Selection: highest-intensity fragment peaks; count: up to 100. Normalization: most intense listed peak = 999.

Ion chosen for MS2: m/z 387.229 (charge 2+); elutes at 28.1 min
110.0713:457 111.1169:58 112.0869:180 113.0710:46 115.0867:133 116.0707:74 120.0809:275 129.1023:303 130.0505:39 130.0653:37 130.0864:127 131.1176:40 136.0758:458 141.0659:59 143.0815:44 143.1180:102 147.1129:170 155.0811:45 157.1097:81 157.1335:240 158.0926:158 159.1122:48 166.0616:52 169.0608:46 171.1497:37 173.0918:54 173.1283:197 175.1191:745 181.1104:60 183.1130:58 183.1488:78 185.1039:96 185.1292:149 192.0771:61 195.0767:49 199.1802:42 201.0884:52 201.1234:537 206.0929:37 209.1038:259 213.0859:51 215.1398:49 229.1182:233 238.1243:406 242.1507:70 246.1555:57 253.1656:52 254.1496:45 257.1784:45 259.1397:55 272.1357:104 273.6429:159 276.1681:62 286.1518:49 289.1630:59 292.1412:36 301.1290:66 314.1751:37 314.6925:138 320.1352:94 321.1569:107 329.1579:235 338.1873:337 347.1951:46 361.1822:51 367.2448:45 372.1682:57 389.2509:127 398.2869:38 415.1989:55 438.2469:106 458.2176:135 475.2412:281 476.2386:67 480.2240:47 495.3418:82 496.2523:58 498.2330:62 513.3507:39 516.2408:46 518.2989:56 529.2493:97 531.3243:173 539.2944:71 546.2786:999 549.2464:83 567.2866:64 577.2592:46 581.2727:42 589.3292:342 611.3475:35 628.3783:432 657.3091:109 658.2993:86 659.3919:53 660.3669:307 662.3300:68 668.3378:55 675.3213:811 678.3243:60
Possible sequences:
  LAAELTR (99%)
Mods: none; Molecular formula: C33H60N10O11; Theoretical neutral mass: 772.4443 Da; Intensity explained: 18%; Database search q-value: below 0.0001; From protein: Myosin phosphatase Rho interacting protein (MPRIP, A0A5F9DNP9); Species: Oryctolagus cuniculus; Neutral mass: 772.443 Da; Order taken from the database: none
Fragment ions: y1 at 175.1191 | y5 at 589.3292 | y6 at 660.3669 | a2 at 157.1335 | imm(R-NH3) at 112.0869 | y1-NH3 at 158.0926 | b2 at 185.1292 | y3 at 389.2509 | y1-H2O at 157.1097 | y2 at 276.1681 | y4 at 518.2989 | y2-NH3 at 259.1397

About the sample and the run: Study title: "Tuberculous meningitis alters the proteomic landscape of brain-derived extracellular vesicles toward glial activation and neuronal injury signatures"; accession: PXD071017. Taxon: Oryctolagus cuniculus. Recorded for this sample: material: brain-derived extracellular vesicles. The protein sample was treated with trypsin for digestion. Mass spectrometer: Orbitrap Exploris 240.